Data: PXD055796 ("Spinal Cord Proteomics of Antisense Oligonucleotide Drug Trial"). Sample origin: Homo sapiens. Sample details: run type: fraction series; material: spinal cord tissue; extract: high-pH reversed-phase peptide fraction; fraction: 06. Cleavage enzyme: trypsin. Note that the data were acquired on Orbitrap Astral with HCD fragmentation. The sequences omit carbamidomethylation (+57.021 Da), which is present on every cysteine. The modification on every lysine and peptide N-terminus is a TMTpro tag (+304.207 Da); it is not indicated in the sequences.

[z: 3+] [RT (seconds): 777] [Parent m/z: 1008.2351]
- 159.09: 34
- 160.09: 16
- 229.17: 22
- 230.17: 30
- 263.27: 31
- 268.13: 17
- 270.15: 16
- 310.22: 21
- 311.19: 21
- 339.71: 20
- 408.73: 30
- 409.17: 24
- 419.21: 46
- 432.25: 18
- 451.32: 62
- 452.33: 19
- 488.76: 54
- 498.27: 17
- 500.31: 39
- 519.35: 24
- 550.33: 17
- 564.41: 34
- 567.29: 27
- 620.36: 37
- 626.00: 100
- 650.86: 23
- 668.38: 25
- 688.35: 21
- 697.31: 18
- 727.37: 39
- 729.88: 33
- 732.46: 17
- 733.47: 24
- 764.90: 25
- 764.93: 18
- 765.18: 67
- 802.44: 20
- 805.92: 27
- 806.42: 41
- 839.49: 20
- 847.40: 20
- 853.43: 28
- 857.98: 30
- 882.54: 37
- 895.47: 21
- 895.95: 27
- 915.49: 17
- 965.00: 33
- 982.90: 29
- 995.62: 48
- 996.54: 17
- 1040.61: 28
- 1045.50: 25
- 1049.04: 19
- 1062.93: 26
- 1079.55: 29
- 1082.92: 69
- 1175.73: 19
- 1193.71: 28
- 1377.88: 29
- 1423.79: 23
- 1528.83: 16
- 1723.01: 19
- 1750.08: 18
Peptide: KFN[+0.9840]GEDIDTISPTLGFNIK
Match confidence: 80%
Lower-ranked matches: anything else (prob. 20%)
Matched peaks: 451.32 y1+ | 564.41 y2+ | 882.54 y5+ | 995.62 y6+ | 1193.71 y8+ | 1723.01 y13+ | 500.31 b3++ | 650.86 b6++ | 1528.83 b8+ | 764.90 b8++ | 915.49 b11++ | 1175.73 y8-H2O+ | 806.42 b9-H2O++